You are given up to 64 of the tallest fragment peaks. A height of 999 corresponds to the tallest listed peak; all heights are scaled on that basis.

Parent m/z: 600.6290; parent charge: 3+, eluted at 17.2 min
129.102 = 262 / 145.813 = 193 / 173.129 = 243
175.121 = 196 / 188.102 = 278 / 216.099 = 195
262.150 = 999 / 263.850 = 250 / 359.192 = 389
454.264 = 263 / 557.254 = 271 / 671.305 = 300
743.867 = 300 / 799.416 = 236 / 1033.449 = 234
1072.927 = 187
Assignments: 175.121 -> y1 +R; 262.150 -> y2 +S; 216.099 -> b2 +NT; 188.102 -> a2
Assignment: NTVEKDIHKNPM[+15.9949]DSR
Assignment confidence: weak, 60%
Observed mass: 1798.865 Da

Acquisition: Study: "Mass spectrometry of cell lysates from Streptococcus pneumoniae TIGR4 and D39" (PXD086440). Species listed for the study: Streptococcus pneumoniae TIGR4 and Streptococcus pneumoniae D39. The sample: strain: D39; genotype: wild type; material: cell lysate; extract: size-exclusion fractions 4-5, >10 kDa, SDS-PAGE band. Proteolysis: trypsin. These spectra were measured on Q Exactive HF.